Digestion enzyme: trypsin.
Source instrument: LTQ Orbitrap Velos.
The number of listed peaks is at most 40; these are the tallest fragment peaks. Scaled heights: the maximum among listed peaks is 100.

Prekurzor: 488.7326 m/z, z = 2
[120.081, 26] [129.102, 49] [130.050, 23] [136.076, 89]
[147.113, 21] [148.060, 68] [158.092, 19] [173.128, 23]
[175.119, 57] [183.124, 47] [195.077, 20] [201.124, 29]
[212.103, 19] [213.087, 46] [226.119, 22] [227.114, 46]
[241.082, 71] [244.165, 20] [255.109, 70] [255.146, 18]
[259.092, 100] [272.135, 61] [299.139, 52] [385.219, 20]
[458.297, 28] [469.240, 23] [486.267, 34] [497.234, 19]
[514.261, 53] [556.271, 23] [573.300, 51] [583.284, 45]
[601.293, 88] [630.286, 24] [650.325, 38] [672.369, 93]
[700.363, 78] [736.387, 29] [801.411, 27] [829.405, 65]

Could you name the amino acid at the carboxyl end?
The residue is glutamate (E).

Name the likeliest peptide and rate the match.
RDLESVEE
Certainty: 0.99
Also possible: nothing close

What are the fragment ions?
- y1-18, 130.05
- y1, 148.06
- b2-17, 255.11
- y2-18, 259.09
- b2, 272.14
- b3, 385.22
- a4, 486.27
- b4-17, 497.23
- b4, 514.26
- a5, 573.30
- b5-18, 583.28
- b5, 601.29
- a6, 672.37
- b6, 700.36
- a7, 801.41
- b7, 829.41

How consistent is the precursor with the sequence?
The deviation from the calculated m/z of 488.7327 is -0.3 ppm.